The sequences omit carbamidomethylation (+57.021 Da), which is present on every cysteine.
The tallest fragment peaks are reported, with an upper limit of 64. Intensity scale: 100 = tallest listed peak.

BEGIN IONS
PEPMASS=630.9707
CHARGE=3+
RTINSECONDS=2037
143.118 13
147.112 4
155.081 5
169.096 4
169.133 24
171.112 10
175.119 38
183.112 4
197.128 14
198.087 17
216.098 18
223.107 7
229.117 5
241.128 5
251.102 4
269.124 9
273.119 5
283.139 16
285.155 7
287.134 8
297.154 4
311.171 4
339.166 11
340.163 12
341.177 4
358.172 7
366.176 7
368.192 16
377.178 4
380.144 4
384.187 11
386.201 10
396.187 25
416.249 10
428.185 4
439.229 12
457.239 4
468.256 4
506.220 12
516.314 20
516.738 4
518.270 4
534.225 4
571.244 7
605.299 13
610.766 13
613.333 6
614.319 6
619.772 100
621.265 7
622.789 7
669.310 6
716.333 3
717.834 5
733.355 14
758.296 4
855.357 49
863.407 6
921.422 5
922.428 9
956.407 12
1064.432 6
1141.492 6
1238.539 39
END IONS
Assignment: AVNTAPVPGQTPHDESDR (prob. 99%)
PTMs: none | Molecular formula: C78H123N25O30 | Monoisotopic mass: 1889.8868 Da | Source protein: Synaptotagmin-7 (Syt7, Q9R0N7) | Species: Mus musculus | Neutral mass: 1889.890 Da | Order not fixed by the main ion series: A1-V2, G9-Q10, H13-D14, S16-D17
Assigned peaks: a2 at 143.118, internal PG at 155.081, internal AP at 169.096, internal PV-CO at 169.133, b2 at 171.112, y1 at 175.119, internal PV at 197.128, internal NT-H2O at 198.087, internal NT at 216.098, internal NTA-H2O at 269.124, y2-NH3 at 273.119, internal PGQ at 283.139, b3 at 285.155, internal NTA at 287.134, b4-H2O at 368.192, y3 at 377.178, internal NTAP at 384.187, b4 at 386.201, y7++ at 428.185, b5-H2O at 439.229, b5 at 457.239, y4 at 506.220, y9-NH3++ at 534.225, y10++ at 571.244, y11-H2O++ at 610.766, y11++ at 619.772, y12++ at 669.310, y13++ at 717.834, y6 at 758.296, y7 at 855.357, y8 at 956.407, y10 at 1141.492, y11 at 1238.539

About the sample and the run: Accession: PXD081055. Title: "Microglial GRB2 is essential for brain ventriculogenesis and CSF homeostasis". This sample is of Mus musculus origin. The sample: material: whole brain; genotype: wild type (Grb2 fl/fl control). The digest was prepared with trypsin. The instrument in this experiment was Q Exactive Plus; ions were fragmented by HCD.